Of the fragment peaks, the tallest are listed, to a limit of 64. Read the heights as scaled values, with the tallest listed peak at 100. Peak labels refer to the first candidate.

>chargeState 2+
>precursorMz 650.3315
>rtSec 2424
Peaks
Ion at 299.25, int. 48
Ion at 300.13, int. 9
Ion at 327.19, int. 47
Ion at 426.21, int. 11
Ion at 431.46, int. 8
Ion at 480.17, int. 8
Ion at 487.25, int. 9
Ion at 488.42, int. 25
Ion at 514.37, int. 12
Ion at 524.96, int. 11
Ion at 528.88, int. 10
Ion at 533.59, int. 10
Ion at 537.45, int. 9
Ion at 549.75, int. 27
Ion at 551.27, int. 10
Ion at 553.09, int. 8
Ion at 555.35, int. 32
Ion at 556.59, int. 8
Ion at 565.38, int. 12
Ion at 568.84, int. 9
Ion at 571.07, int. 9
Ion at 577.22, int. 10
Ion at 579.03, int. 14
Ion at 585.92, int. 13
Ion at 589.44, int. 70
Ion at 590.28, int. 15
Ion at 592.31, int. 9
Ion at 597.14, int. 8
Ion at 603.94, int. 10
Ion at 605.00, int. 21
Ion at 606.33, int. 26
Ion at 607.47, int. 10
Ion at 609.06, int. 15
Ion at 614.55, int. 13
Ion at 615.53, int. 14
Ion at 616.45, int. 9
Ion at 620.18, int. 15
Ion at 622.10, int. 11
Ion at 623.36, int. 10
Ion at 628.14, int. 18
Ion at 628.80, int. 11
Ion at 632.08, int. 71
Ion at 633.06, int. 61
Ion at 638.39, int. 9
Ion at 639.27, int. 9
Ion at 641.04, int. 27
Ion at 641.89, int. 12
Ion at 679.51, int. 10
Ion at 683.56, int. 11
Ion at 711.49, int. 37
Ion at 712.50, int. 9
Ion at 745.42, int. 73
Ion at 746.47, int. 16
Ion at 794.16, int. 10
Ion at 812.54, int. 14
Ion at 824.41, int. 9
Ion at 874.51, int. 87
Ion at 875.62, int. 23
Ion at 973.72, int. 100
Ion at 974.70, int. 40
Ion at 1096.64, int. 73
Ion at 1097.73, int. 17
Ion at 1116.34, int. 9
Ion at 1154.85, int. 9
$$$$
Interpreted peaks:
431.46 → y5+
488.42 → y6+ +G
589.44 → y7+ +T
745.42 → y9+ +GV
874.51 → y10+ +E
973.72 → y11+ +V
327.19 → b2+ +YY
426.21 → b3+ +V
555.35 → b4+ +E
711.49 → b6+ +GV
812.54 → b7+ +T
1096.64 → b11+
299.25 → a2+
590.28 → y7+ isotope
712.50 → b6+ isotope
746.47 → y9+ isotope
875.62 → y10+ isotope
974.70 → y11+ isotope
1097.73 → b11+ isotope
Candidate: YYVEGVTGGAVKG - 99%
Chemical formula: C59H90N14O19; Calculated mass: 1298.6507 Da; Error: -1.7 ppm; Cleavages seen: 7 of 12; Order taken from the database: G5-V6, G9-V11, K12-G13

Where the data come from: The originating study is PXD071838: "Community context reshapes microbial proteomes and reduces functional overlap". Digestion protease: trypsin. Fragmentation mode: CID. MS2 resolution: low (0.5 m/z tolerance).